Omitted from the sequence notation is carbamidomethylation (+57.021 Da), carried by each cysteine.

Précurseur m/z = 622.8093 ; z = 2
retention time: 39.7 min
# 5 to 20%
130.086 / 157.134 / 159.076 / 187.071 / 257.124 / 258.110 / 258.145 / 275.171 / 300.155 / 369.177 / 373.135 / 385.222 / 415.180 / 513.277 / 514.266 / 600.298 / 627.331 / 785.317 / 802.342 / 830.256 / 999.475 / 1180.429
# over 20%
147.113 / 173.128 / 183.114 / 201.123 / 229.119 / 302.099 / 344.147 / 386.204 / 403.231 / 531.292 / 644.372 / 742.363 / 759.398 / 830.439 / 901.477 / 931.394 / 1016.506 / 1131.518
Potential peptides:
1) LDDAADLQQQK [99%]
Elemental formula: C51H85N15O21; Calculated monoisotopic mass: 1243.6044 Da; Error: -0.3 ppm; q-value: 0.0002; Species: Ramazzottius varieornatus; Order taken from the database: none
Fragment assignments:
m/z 130.086: y1-NH3
m/z 147.113: y1
m/z 159.076: int. DA-CO
m/z 187.071: int. DA
m/z 201.123: a2
m/z 229.119: b2
m/z 257.124: int. QQ
m/z 258.110: int. DAA
m/z 258.145: y2-NH3
m/z 275.171: y2
m/z 300.155: int. ADL
m/z 302.099: int. DDA
m/z 344.147: b3
m/z 373.135: int. DDAA
m/z 385.222: y3-H2O
m/z 386.204: y3-NH3
m/z 403.231: y3
m/z 415.180: b4
m/z 513.277: y4-H2O
m/z 514.266: y4-NH3
m/z 531.292: y4
m/z 644.372: y5
m/z 759.398: y6
m/z 830.439: y7
m/z 901.477: y8
m/z 999.475: y9-NH3
m/z 1016.506: y9
m/z 1131.518: y10

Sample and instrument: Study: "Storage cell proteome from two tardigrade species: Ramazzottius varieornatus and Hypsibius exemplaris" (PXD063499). Species in the dataset: Ramazzottius varieornatus and Hypsibius exemplaris. Recorded for this sample: material: storage cells; treatment: starved 48 h. The digestion used trypsin. The instrument was Orbitrap Exploris 480, and the fragmentation method was HCD.